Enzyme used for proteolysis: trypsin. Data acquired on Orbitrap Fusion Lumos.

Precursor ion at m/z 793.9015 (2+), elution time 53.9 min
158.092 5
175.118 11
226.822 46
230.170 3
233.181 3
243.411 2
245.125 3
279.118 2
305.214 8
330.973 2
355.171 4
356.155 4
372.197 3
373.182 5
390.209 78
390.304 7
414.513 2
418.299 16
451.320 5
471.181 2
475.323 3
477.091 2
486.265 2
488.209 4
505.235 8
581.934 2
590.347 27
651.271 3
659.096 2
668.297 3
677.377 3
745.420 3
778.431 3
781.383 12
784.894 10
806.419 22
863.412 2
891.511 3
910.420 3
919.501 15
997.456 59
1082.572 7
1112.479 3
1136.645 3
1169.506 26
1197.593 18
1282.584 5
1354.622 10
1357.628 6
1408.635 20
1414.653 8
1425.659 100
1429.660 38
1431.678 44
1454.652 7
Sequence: [TMTpro]-LGDSELYDQSR (prob. 99%)
Mass error: -1.5 ppm
Backbone bonds with an ion: 9 of 10
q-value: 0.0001
Precursor neutral mass: 1585.788 Da
Annotation:
158.092 5 y1-NH3
175.118 11 y1
226.822 46 none
230.170 3 none
233.181 3 none
243.411 2 none
245.125 3 y2-NH3
279.118 2 none
305.214 8 cleaved tag
330.973 2 none
355.171 4 none
356.155 4 none
372.197 3 y3-H2O
373.182 5 y3-NH3
390.209 78 y3
390.304 7 a1
414.513 2 none
418.299 16 b1
451.320 5 none
471.181 2 none
475.323 3 b2
477.091 2 none
486.265 2 none
488.209 4 y4-NH3
505.235 8 y4
581.934 2 none
590.347 27 b3
651.271 3 y5-NH3
659.096 2 none
668.297 3 y5
677.377 3 b4
745.420 3 none
778.431 3 none
781.383 12 y6
784.894 10 p-H2O^2
806.419 22 b5
863.412 2 none
891.511 3 a6
910.420 3 y7
919.501 15 b6
997.456 59 y8
1082.572 7 b7
1112.479 3 y9
1136.645 3 none
1169.506 26 y10
1197.593 18 b8
1282.584 5 none
1354.622 10 none
1357.628 6 none
1408.635 20 none
1414.653 8 none
1425.659 100 none
1429.660 38 none
1431.678 44 none
1454.652 7 none